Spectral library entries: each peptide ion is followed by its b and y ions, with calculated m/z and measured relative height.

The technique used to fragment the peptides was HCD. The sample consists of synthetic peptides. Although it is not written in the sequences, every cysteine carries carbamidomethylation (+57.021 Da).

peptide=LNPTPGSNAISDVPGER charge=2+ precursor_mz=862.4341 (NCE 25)
Mz=748.871, intensity=100, ann=y15 2+
Mz=649.820, intensity=35, ann=y13 2+
Mz=1298.634, intensity=34, ann=y13
Mz=426.235, intensity=14, ann=b4
Mz=458.236, intensity=14, ann=y4
Mz=228.134, intensity=10, ann=b2
Mz=759.363, intensity=6, ann=y7
Mz=805.892, intensity=6, ann=y16 2+
Mz=557.304, intensity=5, ann=y5
Mz=1266.632, intensity=4, ann=b13
Mz=1496.734, intensity=3, ann=y15
Mz=872.447, intensity=3, ann=y8
Mz=943.484, intensity=2, ann=y9
Mz=1057.527, intensity=2, ann=y10
Mz=965.505, intensity=2, ann=b10
Mz=700.344, intensity=1, ann=y14 2+
Mz=1399.681, intensity=1, ann=y14
Mz=325.187, intensity=1, ann=b3
Mz=1201.581, intensity=1, ann=y12
Mz=672.331, intensity=1, ann=y6
Mz=1167.564, intensity=1, ann=b12
Mz=852.421, intensity=1, ann=b9
Mz=1144.559, intensity=1, ann=y11
Mz=667.341, intensity=1, ann=b7
Mz=175.119, intensity=1, ann=y1
Mz=781.384, intensity=1, ann=b8
Mz=361.183, intensity=1, ann=y3
Mz=580.309, intensity=1, ann=b6
Mz=523.287, intensity=1, ann=b5

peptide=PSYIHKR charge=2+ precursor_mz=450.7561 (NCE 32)
Mz=803.452, intensity=100, ann=y6
Mz=716.420, intensity=54, ann=y5
Mz=440.273, intensity=43, ann=y3
Mz=175.119, intensity=35, ann=y1
Mz=553.357, intensity=34, ann=y4
Mz=402.230, intensity=27, ann=y6 2+
Mz=185.092, intensity=23, ann=b2
Mz=348.155, intensity=14, ann=b3
Mz=358.714, intensity=10, ann=y5 2+
Mz=303.214, intensity=9, ann=y2
Mz=277.182, intensity=3, ann=y4 2+
Mz=726.393, intensity=3, ann=b6
Mz=461.239, intensity=3, ann=b4
Mz=598.298, intensity=2, ann=b5

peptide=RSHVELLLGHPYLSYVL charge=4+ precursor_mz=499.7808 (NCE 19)
Mz=883.473, intensity=100, ann=b15 2+
Mz=801.941, intensity=92, ann=b14 2+
Mz=132.102, intensity=83, ann=y1
Mz=758.924, intensity=19, ann=y13 2+
Mz=534.963, intensity=19, ann=b14 3+
Mz=758.425, intensity=13, ann=b13 2+
Mz=231.170, intensity=11, ann=y2
Mz=505.953, intensity=6, ann=b13 3+
Mz=701.883, intensity=3, ann=b12 2+
Mz=418.243, intensity=3, ann=b7 2+
Mz=361.701, intensity=2, ann=b6 2+
Mz=474.785, intensity=2, ann=b8 2+
Mz=571.825, intensity=2, ann=b10 2+
Mz=1142.643, intensity=1, ann=b10

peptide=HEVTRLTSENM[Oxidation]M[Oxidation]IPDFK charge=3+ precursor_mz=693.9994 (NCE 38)
Mz=294.181, intensity=100, ann=y2
Mz=147.113, intensity=72, ann=y1
Mz=267.109, intensity=60, ann=b2
Mz=506.261, intensity=59, ann=y4
Mz=584.291, intensity=50, ann=b10 2+
Mz=657.809, intensity=30, ann=b11 2+
Mz=409.208, intensity=17, ann=y3
Mz=366.177, intensity=7, ann=b3
Mz=527.270, intensity=7, ann=b9 2+
Mz=623.326, intensity=6, ann=b5
Mz=837.458, intensity=5, ann=b7
Mz=312.167, intensity=5, ann=b5 2+

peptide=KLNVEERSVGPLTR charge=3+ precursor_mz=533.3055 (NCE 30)
Mz=678.865, intensity=100, ann=y12 2+
Mz=735.407, intensity=96, ann=y13 2+
Mz=507.788, intensity=22, ann=y9 2+
Mz=528.296, intensity=19, ann=b9 2+
Mz=621.844, intensity=16, ann=y11 2+
Mz=572.309, intensity=14, ann=y10 2+
Mz=543.325, intensity=7, ann=y5
Mz=443.267, intensity=6, ann=y8 2+
Mz=175.119, intensity=5, ann=y1
Mz=242.186, intensity=4, ann=b2
Mz=435.246, intensity=3, ann=b7 2+
Mz=486.303, intensity=3, ann=y4
Mz=729.425, intensity=3, ann=y7
Mz=584.340, intensity=2, ann=b5
Mz=661.875, intensity=2, ann=b12 2+
Mz=712.399, intensity=2, ann=b13 2+
Mz=556.807, intensity=2, ann=b10 2+
Mz=642.393, intensity=1, ann=y6
Mz=243.655, intensity=1, ann=y4 2+
Mz=713.383, intensity=1, ann=b6
Mz=356.229, intensity=1, ann=b3
Mz=389.251, intensity=1, ann=y3
Mz=455.298, intensity=1, ann=b4
Mz=478.762, intensity=1, ann=b8 2+

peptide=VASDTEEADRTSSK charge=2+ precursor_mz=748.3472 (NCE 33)
Mz=663.294, intensity=100, ann=y12 2+
Mz=698.813, intensity=65, ann=y13 2+
Mz=171.113, intensity=46, ann=b2
Mz=893.432, intensity=41, ann=y8
Mz=1325.582, intensity=39, ann=y12
Mz=1022.475, intensity=34, ann=y9
Mz=562.265, intensity=31, ann=y10 2+
Mz=1123.523, intensity=31, ann=y10
Mz=764.390, intensity=31, ann=y7
Mz=578.326, intensity=29, ann=y5
Mz=619.778, intensity=16, ann=y11 2+
Mz=1238.550, intensity=16, ann=y11
Mz=234.145, intensity=15, ann=y2
Mz=693.353, intensity=15, ann=y6
Mz=147.113, intensity=12, ann=y1
Mz=373.172, intensity=10, ann=b4
Mz=258.145, intensity=9, ann=b3
Mz=1349.582, intensity=8, ann=b13
Mz=321.177, intensity=7, ann=y3
Mz=1262.550, intensity=7, ann=b12
Mz=1396.619, intensity=7, ann=y13
Mz=422.225, intensity=7, ann=y4
Mz=1074.470, intensity=5, ann=b10
Mz=474.219, intensity=5, ann=b5
Mz=918.369, intensity=5, ann=b9
Mz=1175.517, intensity=4, ann=b11
Mz=603.262, intensity=3, ann=b6
Mz=732.305, intensity=3, ann=b7
Mz=511.741, intensity=3, ann=y9 2+
Mz=447.220, intensity=2, ann=y8 2+
Mz=803.342, intensity=1, ann=b8

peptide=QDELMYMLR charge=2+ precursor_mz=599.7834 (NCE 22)
Mz=582.307, intensity=100, ann=y4
Mz=713.347, intensity=81, ann=y5
Mz=419.243, intensity=39, ann=y3
Mz=826.431, intensity=29, ann=y6
Mz=955.474, intensity=25, ann=y7
Mz=244.093, intensity=18, ann=b2
Mz=373.135, intensity=15, ann=b3
Mz=288.203, intensity=15, ann=y2
Mz=175.119, intensity=12, ann=y1
Mz=1070.501, intensity=10, ann=y8
Mz=486.219, intensity=8, ann=b4
Mz=413.719, intensity=5, ann=y6 2+
Mz=617.260, intensity=5, ann=b5
Mz=357.177, intensity=3, ann=y5 2+
Mz=780.323, intensity=2, ann=b6
Mz=1024.448, intensity=1, ann=b8
Mz=911.364, intensity=1, ann=b7

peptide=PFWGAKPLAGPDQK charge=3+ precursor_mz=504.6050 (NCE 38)
Mz=825.446, intensity=100, ann=y8
Mz=615.310, intensity=70, ann=y6
Mz=245.128, intensity=62, ann=b2
Mz=544.273, intensity=57, ann=y5
Mz=275.171, intensity=40, ann=y2
Mz=487.251, intensity=30, ann=y4
Mz=728.394, intensity=23, ann=y7
Mz=488.229, intensity=22, ann=b4
Mz=147.113, intensity=20, ann=y1
Mz=1081.600, intensity=15, ann=y11
Mz=559.266, intensity=10, ann=b5
Mz=634.343, intensity=9, ann=y12 2+
Mz=953.541, intensity=9, ann=y9
Mz=431.208, intensity=8, ann=b3
Mz=687.361, intensity=8, ann=b6
Mz=390.198, intensity=7, ann=y3
Mz=541.304, intensity=5, ann=y11 2+
Mz=413.227, intensity=5, ann=y8 2+
Mz=1024.579, intensity=3, ann=y10
Mz=477.274, intensity=3, ann=y9 2+
Mz=1025.557, intensity=3, ann=b10
Mz=392.711, intensity=3, ann=b7 2+
Mz=513.282, intensity=3, ann=b10 2+
Mz=707.878, intensity=2, ann=y13 2+

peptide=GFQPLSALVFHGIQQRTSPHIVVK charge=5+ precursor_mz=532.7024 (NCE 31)
Mz=706.404, intensity=100, ann=y19 3+
Mz=582.846, intensity=96, ann=y10 2+
Mz=731.928, intensity=77, ann=y13 2+
Mz=205.097, intensity=58, ann=b2
Mz=246.181, intensity=48, ann=y2
Mz=873.992, intensity=46, ann=y15 2+
Mz=147.113, intensity=45, ann=y1
Mz=800.458, intensity=45, ann=y14 2+
Mz=488.288, intensity=43, ann=y13 3+
Mz=582.997, intensity=40, ann=y15 3+
Mz=533.974, intensity=38, ann=y14 3+
Mz=744.099, intensity=34, ann=y20 3+
Mz=677.393, intensity=32, ann=y18 3+
Mz=616.020, intensity=30, ann=y16 3+
Mz=333.156, intensity=29, ann=b3
Mz=653.714, intensity=27, ann=y17 3+
Mz=923.526, intensity=23, ann=y16 2+
Mz=345.250, intensity=21, ann=y3
Mz=173.128, intensity=19, ann=y3 2+
Mz=458.334, intensity=10, ann=y4
Mz=646.875, intensity=9, ann=y11 2+
Mz=703.417, intensity=7, ann=y12 2+
Mz=980.068, intensity=7, ann=y17 2+
Mz=838.464, intensity=6, ann=b23 3+
Mz=294.180, intensity=5, ann=y8 3+
Mz=1015.587, intensity=5, ann=y18 2+
Mz=469.281, intensity=3, ann=y12 3+
Mz=805.441, intensity=3, ann=b22 3+

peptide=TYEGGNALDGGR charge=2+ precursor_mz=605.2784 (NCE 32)
Mz=945.438, intensity=100, ann=y10
Mz=816.396, intensity=85, ann=y9
Mz=289.162, intensity=48, ann=y3
Mz=265.118, intensity=42, ann=b2
Mz=404.189, intensity=21, ann=y4
Mz=517.273, intensity=19, ann=y5
Mz=588.310, intensity=16, ann=y6
Mz=759.374, intensity=15, ann=y8
Mz=702.353, intensity=9, ann=y7
Mz=175.119, intensity=8, ann=y1
Mz=394.161, intensity=4, ann=b3
Mz=1108.502, intensity=3, ann=y11
Mz=232.140, intensity=2, ann=y2

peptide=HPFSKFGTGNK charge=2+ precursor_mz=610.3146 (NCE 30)
Mz=541.785, intensity=100, ann=y10 2+
Mz=235.119, intensity=77, ann=b2
Mz=1082.563, intensity=50, ann=y10
Mz=985.510, intensity=49, ann=y9
Mz=838.442, intensity=30, ann=y8
Mz=537.262, intensity=16, ann=b10 2+
Mz=147.113, intensity=13, ann=y1
Mz=623.315, intensity=12, ann=y6
Mz=476.246, intensity=12, ann=y5
Mz=261.156, intensity=4, ann=y2
Mz=318.177, intensity=3, ann=y3
Mz=1073.516, intensity=3, ann=b10

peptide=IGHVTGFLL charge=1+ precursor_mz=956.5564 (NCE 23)
Mz=825.462, intensity=100, ann=b8
Mz=712.378, intensity=70, ann=b7
Mz=407.240, intensity=38, ann=b4
Mz=786.451, intensity=21, ann=y7
Mz=508.288, intensity=19, ann=b5
Mz=565.309, intensity=13, ann=b6
Mz=308.172, intensity=10, ann=b3
Mz=843.472, intensity=10, ann=y8
Mz=649.392, intensity=4, ann=y6